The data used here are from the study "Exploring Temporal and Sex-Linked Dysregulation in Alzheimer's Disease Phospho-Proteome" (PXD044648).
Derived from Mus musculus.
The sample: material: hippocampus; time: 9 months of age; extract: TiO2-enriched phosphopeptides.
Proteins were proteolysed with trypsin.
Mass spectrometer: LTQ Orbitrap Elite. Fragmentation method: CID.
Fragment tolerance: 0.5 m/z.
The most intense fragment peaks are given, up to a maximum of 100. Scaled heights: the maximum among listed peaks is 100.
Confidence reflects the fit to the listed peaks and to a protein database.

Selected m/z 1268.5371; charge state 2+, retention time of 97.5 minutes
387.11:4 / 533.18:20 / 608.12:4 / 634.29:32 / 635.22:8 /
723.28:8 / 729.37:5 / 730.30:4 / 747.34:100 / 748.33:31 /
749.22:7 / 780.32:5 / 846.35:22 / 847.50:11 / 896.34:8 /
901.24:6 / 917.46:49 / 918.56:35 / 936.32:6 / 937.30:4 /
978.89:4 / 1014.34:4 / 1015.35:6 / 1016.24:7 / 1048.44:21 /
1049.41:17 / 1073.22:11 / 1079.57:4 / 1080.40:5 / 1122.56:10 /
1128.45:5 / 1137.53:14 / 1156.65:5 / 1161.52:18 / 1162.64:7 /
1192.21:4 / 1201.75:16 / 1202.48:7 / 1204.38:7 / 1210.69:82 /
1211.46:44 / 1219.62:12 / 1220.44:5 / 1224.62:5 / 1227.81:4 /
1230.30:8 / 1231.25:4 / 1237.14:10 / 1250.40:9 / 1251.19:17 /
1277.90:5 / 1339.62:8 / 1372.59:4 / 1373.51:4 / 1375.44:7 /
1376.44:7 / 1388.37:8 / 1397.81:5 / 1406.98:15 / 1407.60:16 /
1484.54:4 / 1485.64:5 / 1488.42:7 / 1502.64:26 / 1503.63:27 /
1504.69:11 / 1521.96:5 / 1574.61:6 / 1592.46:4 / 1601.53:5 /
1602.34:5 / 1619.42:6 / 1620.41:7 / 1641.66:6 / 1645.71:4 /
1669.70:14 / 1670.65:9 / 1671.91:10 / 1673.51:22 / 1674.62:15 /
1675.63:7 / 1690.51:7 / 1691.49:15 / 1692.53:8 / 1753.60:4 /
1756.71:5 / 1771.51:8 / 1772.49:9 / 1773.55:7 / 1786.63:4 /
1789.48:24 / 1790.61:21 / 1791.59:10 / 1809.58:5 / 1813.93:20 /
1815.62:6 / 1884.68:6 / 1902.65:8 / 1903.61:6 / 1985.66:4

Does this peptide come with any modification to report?
Yes. The peptide carries the following: phosphorylation on S9.

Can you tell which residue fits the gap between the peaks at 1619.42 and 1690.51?
Difference 71.09, in line with alanine (A) (residue mass 71.04).

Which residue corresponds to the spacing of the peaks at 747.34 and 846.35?
The gap is 99.01, which matches valine (V), residue mass 99.07.

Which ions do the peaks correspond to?
533.18 = y5; 634.29 = y6; 747.34 = y7; 846.35 = y8; 917.46 = y9; 1048.44 = y10; 1161.52 = y11; 1502.64 = y14; 1669.70 = y15; 1756.71 = y16; 1015.35 = y19^2; 1073.22 = y20^2; 1137.53 = y21^2; 608.12 = b5; 723.28 = b6; 780.32 = b7; 1375.44 = b12; 1488.42 = b13; 1619.42 = b14; 1690.51 = b15; 1789.48 = b16; 1902.65 = b17; 387.11 = y3-H2O; 729.37 = y7-H2O; 1485.64 = y14-NH3; 936.32 = b9-H3PO4; 1016.24 = b9-H2O; 1601.53 = b14-H2O; 1592.46 = b15-H3PO4; 1691.49 = b16-H3PO4; 1771.51 = b16-H2O; 1884.68 = b17-H2O; 1985.66 = b18-H2O; 1219.62 = prec-H3PO4^2; 635.22 = y6 M+1; 748.33 = y7 M+1; 847.50 = y8 M+1; 918.56 = y9 M+1; 937.30 = b9-H3PO4 M+1; 1049.41 = y10 M+1; 1162.64 = y11 M+1; 1376.44 = b12 M+1; 1503.63 = y14 M+1; 1620.41 = b14 M+1; 1670.65 = y15 M+1; 1692.53 = b16-H3PO4 M+1; 1790.61 = b16 M+1; 1903.61 = b17 M+1

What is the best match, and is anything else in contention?
YVEDTDGSS(ph)PEDLMAVLTGAEEK (0.95)

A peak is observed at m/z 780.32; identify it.
The identity of the m/z 780.32 peak is b7: the first 7 residues (YVEDTDG), charge 1+.

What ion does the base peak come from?
mz=747.34; ion=y7; description=the last 7 residues (LTGAEEK), charge 1+

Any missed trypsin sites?
It has none.